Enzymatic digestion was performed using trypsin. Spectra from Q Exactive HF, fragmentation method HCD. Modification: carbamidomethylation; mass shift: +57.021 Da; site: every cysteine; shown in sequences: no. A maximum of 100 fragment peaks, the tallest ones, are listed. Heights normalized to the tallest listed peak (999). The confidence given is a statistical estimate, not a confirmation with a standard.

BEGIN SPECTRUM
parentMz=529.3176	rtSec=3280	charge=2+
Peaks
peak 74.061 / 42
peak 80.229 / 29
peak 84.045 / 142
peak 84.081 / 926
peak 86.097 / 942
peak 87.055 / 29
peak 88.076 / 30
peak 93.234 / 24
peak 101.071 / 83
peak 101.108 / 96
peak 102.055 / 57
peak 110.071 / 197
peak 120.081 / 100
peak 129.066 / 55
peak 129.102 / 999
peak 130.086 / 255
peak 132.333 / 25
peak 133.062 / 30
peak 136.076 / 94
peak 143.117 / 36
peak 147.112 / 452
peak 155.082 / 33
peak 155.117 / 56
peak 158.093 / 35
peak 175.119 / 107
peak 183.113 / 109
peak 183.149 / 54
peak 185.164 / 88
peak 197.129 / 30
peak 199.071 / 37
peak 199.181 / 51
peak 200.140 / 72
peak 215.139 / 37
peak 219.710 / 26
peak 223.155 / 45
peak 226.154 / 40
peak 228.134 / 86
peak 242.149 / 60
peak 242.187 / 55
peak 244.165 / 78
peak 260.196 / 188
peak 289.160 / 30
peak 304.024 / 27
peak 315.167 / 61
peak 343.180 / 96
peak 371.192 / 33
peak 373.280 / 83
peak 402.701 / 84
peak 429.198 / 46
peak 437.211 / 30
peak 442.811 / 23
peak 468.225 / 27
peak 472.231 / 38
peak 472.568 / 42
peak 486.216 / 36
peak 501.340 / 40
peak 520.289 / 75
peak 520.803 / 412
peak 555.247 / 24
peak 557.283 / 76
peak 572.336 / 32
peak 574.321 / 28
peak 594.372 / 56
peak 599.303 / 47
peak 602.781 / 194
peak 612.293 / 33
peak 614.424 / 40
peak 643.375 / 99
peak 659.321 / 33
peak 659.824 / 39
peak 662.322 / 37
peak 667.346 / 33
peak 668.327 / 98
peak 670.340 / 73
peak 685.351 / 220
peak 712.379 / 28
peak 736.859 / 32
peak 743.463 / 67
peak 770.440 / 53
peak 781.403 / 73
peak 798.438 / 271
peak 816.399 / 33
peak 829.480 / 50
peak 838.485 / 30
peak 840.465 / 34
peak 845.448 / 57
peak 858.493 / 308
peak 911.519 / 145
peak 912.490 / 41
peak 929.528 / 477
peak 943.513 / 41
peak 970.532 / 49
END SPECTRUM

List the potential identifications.
KADEIQILK - high

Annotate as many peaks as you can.
immonium E-H2O = 84.05; immonium K-NH3 = 84.08; immonium L/I = 86.10; immonium Q = 101.07; a1 = 101.11; immonium E = 102.06; y1-H2O = 129.10; y1-NH3 = 130.09; y1 = 147.11; b2-NH3 = 183.11; b2 = 200.14; int(IQ) = 242.15; y2-H2O = 242.19; y2 = 260.20; b3 = 315.17; b6²⁺ = 343.18; int(EIQ) = 371.19; y3 = 373.28; int(ADEI) = 429.20; int(DEIQ) = 486.22; y4 = 501.34; precursor-NH3²⁺ = 520.80; y5 = 614.42; b6-H2O = 667.35; b6-NH3 = 668.33; b6 = 685.35; y6 = 743.46; a7 = 770.44; b7-NH3 = 781.40; b7 = 798.44; y7 = 858.49; b8 = 911.52; y8 = 929.53

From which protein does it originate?
Glutamine synthetase (glnA, A0A1E3UW21, Shewanella xiamenensis), residues 232 to 240.

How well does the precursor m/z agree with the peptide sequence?
The error is +2.6 ppm, given a calculated m/z of 529.3162.

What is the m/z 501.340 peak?
Peak at m/z 501.340, assigned y4: the last 4 residues (QILK), charge 1+.